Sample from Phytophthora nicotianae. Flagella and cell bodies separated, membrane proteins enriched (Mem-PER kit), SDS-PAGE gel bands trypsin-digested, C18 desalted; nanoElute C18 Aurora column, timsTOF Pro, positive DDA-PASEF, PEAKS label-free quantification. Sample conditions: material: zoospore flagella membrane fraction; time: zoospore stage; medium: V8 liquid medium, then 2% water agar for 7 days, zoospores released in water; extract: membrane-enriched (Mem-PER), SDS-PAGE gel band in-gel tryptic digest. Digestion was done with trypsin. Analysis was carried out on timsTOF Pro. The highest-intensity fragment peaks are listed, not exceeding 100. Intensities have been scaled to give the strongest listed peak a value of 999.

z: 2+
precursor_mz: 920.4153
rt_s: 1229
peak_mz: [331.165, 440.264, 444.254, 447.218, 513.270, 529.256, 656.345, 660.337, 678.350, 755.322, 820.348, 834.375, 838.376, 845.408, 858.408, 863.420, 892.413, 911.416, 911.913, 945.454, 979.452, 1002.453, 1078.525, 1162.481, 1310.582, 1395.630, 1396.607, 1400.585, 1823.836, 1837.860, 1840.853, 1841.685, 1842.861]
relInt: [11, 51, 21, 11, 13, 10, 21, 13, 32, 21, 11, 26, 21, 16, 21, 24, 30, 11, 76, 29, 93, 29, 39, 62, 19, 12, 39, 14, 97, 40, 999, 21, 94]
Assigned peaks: y4 = 440.264; y6 +SE = 656.345; y8 +SD = 858.408; y10 +GS = 1002.453; y11 +C[+57.0215] = 1162.481; y13 +SF = 1396.607; y14++ +L = 755.322; y16++ +SA = 834.375; b4 = 331.165; b5 +L = 444.254; b7 +SF = 678.350; b8 +C[+57.0215] = 838.376; b14 = 1400.585; b6-H2O = 513.270; b7-H2O = 660.337; precursor-H2O++ = 911.416; precursor-NH3++ = 911.913
Proposed peptide: ATSALSFC[+57.0215]GSSDSEPAPR
Assignment confidence: very likely
Other possibilities: none
PTMs: carbamidomethylation on C8; Molecular formula: C75H118N22O30S; Precursor error: +3.0 ppm; Intensity explained: 24%; Termini: one end was not made by the enzyme; Stretches of unproven order: A1-T2, S3-A4, S6-F7, G9-S10, S11-D12, S13-E14, P15-R18